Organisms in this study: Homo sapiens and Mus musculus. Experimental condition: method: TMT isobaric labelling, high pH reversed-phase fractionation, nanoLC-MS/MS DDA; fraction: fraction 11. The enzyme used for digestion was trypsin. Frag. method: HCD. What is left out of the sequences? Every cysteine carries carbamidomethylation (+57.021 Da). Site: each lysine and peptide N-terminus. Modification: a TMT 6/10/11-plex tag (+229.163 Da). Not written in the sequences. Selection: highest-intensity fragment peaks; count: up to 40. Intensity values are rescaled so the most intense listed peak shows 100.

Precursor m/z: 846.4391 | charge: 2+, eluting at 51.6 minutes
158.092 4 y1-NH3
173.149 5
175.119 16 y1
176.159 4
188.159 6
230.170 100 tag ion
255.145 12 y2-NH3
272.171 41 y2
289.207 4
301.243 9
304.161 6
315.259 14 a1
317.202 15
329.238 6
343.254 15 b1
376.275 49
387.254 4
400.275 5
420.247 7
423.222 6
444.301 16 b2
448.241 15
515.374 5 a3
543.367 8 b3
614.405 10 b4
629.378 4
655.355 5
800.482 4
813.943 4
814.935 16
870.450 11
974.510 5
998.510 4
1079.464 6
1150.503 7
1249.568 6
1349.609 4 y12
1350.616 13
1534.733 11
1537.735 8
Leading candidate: ITVAGQNCAFEPR
Reliability: 99%
Molecular formula: C70[13C]4H119N20[15N]O22S
Mass error: -1.6 ppm
Explained intensity: 50%
Backbone bonds with an ion: 6 of 12
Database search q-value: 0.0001
Protein match: Plexin-B2 (Plxnb2, B2RXS4)
Protein positions: 841-853
Measured neutral mass: 1690.864 Da
Residues whose order the peaks leave open: G5-E11